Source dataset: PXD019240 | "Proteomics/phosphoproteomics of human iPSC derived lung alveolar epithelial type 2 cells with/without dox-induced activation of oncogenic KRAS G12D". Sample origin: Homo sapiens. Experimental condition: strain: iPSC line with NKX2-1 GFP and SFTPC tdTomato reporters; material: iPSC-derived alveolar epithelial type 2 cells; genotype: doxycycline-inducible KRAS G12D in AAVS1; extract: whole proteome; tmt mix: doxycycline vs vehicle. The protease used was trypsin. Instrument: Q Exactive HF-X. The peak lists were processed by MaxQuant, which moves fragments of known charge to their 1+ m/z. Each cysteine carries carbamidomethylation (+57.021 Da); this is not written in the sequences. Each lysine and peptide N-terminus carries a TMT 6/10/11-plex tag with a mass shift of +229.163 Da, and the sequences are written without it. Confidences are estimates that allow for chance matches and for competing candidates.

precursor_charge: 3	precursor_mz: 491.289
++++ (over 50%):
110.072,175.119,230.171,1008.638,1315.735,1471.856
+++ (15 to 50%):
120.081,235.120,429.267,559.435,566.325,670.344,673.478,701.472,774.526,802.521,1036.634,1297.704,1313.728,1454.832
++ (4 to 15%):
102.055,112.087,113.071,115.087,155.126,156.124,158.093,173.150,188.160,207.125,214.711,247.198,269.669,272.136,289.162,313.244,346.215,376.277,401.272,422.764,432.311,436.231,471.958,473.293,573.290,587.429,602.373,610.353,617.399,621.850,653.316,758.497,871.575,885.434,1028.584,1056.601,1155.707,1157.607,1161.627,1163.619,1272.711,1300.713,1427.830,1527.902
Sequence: KNTPHFNR
Confidence: confident, 99%
Other possibilities: none
Elemental formula: C60[13C]8H108N18[15N]2O16 | Theoretical neutral mass: 1470.8461 Da | Share of listed intensity explained: 60% | Cleavages seen: 7 of 7 | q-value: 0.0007 | Protein: Ribosomal RNA processing protein 1 homolog B (RRP1B, Q14684) | Protein's organism: Homo sapiens | Observed mass: 1470.845 Da
Annotated peaks: 175.119 is y1, 289.162 is y2, 436.231 is y3, 573.290 is y4, 670.344 is y5, 885.434 is y7, 587.429 is b1, 701.472 is b2, 802.521 is b3, 1036.634 is b5, 158.093 is y1-NH3, 272.136 is y2-NH3, 653.316 is y5-NH3, 559.435 is a1, 673.478 is a2, 774.526 is a3, 1008.638 is a5, 1471.856 is precursor, 110.072 is H immonium, 112.087 is R-NH3 immonium, 120.081 is F immonium, 230.171 is intact tag